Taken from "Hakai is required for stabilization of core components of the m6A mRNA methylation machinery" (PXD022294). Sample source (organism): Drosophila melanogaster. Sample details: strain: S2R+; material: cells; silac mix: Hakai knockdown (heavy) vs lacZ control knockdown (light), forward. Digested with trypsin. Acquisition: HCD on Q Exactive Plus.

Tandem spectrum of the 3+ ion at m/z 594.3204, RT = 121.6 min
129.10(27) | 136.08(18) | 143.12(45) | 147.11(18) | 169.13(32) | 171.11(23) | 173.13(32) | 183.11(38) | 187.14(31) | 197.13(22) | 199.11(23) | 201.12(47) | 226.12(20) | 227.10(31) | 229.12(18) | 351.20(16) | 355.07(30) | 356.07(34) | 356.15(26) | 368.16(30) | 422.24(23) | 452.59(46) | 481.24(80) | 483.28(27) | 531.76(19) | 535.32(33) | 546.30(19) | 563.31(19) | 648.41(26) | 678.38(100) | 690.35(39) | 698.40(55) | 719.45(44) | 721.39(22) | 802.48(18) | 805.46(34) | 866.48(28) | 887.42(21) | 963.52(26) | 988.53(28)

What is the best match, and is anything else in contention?
NPLHIDPQM[Oxidation]ALLAGFK
Confidence in the match: 99%
Alternative assignments: none

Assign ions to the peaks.
y1+ (147.11); y3+ (351.20); y4+ (422.24); y5+ (535.32); y6+ (648.41); y7+ (719.45); y8+ (866.48); y10++ (546.30); b6+ (690.35); b9++ (531.76); y1-H2O+ (129.10); y8-CH4SO+ (802.48)

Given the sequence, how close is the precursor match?
m/z calculated: 594.3187. Resulting error: +2.9 ppm.

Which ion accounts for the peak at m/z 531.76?
That peak, m/z 531.76, is b9++: the first 9 residues (NPLHIDPQM), charge 2+.

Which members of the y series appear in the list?
y1, y3, y4, y5, y6, y7, y8 and y10.

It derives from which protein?
Peroxisomal multifunctional enzyme type 2 (Mfe2, Q9VXJ0), residues 498 to 513.